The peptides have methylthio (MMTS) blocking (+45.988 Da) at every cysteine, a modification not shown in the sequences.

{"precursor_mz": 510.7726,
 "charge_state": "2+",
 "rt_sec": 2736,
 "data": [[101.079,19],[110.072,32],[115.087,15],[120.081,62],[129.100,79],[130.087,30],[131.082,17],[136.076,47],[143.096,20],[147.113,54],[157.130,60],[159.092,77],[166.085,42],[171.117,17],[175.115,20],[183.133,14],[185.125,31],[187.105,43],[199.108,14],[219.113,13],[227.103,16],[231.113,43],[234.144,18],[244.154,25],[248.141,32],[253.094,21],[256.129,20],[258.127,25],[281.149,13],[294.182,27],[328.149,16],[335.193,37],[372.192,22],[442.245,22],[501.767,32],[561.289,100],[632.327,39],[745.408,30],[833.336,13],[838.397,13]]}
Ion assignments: 561.289 is y5; 120.081 is immonium F; 147.113 is y1; 632.327 is y6; 335.193 is y3; 501.767 is parent-H2O++; 248.141 is a2; 130.087 is y1-NH3; 745.408 is y7; 258.127 is b2-H2O; 442.245 is b4-H2O; 372.192 is b3-NH3; 234.144 is y2; 227.103 is internal-PE; 328.149 is internal-PET; 199.108 is internal-PE-CO; 281.149 is y5++
Potential peptides:
1. QFLAPETSK (high, 99%)
Mods: none; Error: +1.8 ppm; Intensity explained: 44%; Backbone bonds with an ion: 6 of 8; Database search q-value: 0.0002; Protein's organism: Gallus gallus; Residues whose order the peaks leave open: Q1-F2, P5-E6

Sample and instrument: Organism(s): Gallus gallus. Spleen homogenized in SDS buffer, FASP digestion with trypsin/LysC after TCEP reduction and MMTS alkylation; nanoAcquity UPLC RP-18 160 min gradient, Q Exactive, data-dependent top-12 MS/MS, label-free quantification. Experimental condition: strain: specific-pathogen-free White Leghorn; material: spleen; time: 4 days post-infection. The sample was digested using trypsin. Mass spectrometer used: Q Exactive.